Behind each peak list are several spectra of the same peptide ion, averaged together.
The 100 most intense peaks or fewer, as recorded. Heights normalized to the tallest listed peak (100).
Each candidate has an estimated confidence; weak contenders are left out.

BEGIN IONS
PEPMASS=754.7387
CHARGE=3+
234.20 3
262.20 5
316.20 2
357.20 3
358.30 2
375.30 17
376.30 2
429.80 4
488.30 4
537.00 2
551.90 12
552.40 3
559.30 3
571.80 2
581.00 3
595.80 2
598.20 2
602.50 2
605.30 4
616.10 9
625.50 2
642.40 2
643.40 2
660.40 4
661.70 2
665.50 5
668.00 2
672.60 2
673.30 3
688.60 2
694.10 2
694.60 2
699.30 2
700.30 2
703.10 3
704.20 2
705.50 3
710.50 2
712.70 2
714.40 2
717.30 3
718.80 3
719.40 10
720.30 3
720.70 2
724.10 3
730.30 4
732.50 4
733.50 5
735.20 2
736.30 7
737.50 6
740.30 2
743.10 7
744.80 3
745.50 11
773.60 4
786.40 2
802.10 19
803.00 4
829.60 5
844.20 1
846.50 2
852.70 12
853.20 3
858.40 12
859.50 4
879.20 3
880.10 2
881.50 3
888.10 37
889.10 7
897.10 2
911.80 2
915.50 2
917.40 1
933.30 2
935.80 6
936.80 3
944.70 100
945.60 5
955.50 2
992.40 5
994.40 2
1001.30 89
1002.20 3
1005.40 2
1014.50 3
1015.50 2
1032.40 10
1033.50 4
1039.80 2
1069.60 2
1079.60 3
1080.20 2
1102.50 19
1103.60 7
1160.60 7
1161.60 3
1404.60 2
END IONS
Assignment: NFIIATGSEVKPFPGVTIDEK
Assignment confidence: firm
Modified residues: none
Chemical formula: C104H164N24O32
Intensity explained: 66%
Bonds covered: 11 of 20
Taxon: Schizosaccharomyces pombe
Order not shown by the fragments: N1-F2, S8-E9, P12-F13, P14-V16, T17-K21
Annotated peaks: 944.70 [y18^2]; 1001.30 [y19^2]; 888.10 [y17^2]; 1102.50 [y10]; 802.10 [y15^2]; 375.30 [b3]; 852.70 [y16^2]; 551.90 [y10^2]; 858.40 [y8]; 1032.40 [b10]; 616.10 [y11^2]; 1160.60 [b11]; 1103.60 [y10+i]; 829.60 [b16^2]; 665.50 [y12^2]; 262.20 [b2]; 660.40 [b6]; 488.30 [b4]; 605.30 [y5]; 859.50 [y8+i]; 1033.50 [b10+i]; 559.30 [b5]; 1014.50 [b10-H2O]; 1161.60 [b11+i]; 717.30 [b7]; 357.20 [b3-H2O]; 786.40 [b8-H2O]; 642.40 [b6-H2O]; 376.30 [b3+i]

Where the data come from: Biological source: Schizosaccharomyces pombe. Ions fragmented via CID. Expect fragment mass errors of up to 0.5 m/z.